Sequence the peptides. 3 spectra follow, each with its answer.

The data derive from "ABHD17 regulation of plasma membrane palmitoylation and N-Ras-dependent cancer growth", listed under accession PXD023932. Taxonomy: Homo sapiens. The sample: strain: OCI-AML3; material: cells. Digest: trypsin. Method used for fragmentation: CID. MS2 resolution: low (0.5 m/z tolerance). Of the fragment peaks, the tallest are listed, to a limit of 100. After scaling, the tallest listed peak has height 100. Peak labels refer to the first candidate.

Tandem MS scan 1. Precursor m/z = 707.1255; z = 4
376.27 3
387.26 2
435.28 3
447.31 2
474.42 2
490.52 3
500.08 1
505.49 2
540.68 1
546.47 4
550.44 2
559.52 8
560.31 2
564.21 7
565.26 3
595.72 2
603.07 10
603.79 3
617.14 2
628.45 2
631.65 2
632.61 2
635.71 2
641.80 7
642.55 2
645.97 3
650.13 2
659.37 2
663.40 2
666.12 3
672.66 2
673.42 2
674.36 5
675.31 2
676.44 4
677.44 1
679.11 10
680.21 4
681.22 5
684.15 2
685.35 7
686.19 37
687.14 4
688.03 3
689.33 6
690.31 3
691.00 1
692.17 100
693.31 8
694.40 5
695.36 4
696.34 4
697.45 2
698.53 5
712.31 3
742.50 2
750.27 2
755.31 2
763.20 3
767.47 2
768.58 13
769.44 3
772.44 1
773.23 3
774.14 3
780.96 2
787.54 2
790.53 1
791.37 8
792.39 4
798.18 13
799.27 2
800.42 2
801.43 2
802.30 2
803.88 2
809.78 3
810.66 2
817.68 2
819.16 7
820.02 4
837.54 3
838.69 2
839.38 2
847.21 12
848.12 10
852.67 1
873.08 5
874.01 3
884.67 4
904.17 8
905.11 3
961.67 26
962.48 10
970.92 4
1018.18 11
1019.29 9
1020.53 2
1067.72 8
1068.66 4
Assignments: 564.21 y4; 692.17 y5 +Q; 791.37 y6 +V; 768.58 b11²⁺; 961.67 b15²⁺; 1018.18 b16²⁺ +L; 847.21 b13²⁺ or y14²⁺; 565.26 y4 13C; 693.31 y5 13C; 792.39 y6 13C
Likeliest peptide: [TMT6plex]-LQVEHPVTEC[Carbamidomethyl]ITGLDLVQEM[Oxidation]IR
Confidence: 0.99

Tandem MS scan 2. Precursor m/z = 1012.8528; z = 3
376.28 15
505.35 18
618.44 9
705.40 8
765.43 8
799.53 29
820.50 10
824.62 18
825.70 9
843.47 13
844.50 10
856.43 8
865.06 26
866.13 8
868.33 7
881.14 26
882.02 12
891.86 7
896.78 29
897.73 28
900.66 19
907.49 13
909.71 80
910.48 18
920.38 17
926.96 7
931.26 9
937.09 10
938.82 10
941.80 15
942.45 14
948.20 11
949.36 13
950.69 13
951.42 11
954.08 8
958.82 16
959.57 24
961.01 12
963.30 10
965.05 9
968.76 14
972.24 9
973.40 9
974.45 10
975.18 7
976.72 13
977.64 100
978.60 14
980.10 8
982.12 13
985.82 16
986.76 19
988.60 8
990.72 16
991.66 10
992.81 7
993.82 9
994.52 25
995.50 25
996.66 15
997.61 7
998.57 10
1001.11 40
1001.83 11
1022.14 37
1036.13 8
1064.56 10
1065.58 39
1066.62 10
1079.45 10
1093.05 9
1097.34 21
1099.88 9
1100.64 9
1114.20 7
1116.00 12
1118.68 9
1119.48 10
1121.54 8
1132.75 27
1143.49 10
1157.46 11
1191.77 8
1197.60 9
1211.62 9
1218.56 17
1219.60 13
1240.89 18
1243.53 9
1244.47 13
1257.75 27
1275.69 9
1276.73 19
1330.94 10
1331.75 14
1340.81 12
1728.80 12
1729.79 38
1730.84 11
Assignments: 376.28 y1 +K[TMT6plex]; 505.35 y2 +E; 618.44 y3 +L; 705.40 y4 +S; 765.43 b4; 1064.56 b7 +ALD; 1211.62 b8 +F; 1340.81 b9 +E; 799.53 b11²⁺ +QE; 1728.80 b12 +M; 865.06 b12²⁺; 900.66 b13²⁺ +A; 1079.45 b17²⁺; 1118.68 y9-H2O; 1114.20 b18-H2O²⁺; 1257.75 b21-H2O²⁺; 949.36 b6 or y7-NH3
Likeliest peptide: [TMT6plex]-LC[Carbamidomethyl]YVALDFEQEMATVASSSSLEK[TMT6plex]
Confidence: 0.98

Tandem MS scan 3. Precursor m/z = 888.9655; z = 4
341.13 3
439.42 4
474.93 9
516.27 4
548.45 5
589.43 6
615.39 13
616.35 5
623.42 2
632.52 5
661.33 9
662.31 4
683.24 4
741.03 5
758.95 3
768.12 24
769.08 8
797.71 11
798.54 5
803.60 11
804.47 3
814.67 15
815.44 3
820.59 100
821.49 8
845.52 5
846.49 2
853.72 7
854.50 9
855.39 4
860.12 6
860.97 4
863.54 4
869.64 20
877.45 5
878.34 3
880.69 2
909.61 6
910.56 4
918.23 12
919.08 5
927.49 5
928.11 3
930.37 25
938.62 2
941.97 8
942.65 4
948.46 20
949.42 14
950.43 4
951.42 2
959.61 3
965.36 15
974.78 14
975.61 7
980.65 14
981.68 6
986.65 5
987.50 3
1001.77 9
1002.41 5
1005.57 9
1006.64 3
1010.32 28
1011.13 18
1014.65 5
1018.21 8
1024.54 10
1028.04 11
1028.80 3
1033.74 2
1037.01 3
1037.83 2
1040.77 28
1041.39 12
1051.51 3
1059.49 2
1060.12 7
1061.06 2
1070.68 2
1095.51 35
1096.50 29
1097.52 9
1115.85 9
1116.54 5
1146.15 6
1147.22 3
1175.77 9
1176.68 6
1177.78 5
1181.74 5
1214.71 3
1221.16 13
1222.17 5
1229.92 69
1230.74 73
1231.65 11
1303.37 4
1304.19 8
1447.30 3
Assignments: 661.33 y5; 797.71 y14²⁺; 918.23 y16²⁺ +QL; 974.78 y17²⁺ +I; 1010.32 y18²⁺ +A; 1229.92 y22²⁺; 820.59 y22³⁺; 1303.37 y23²⁺ +F; 516.27 b4; 615.39 b5 +V; 877.45 b7 +FD; 948.46 b8 +A; 474.93 b8²⁺; 1095.51 b9 +F; 803.60 b14²⁺; 980.65 b17²⁺ +IQL; 930.37 b8-H2O; 616.35 b5 13C; 662.31 y5 13C; 878.34 b7 13C; 949.42 b8 13C; 1096.50 b9 13C
Likeliest peptide: [TMT6plex]-GAGTVFDAFPDQVAIQLNDTHPALAIPELM[Oxidation]R
Confidence: 0.98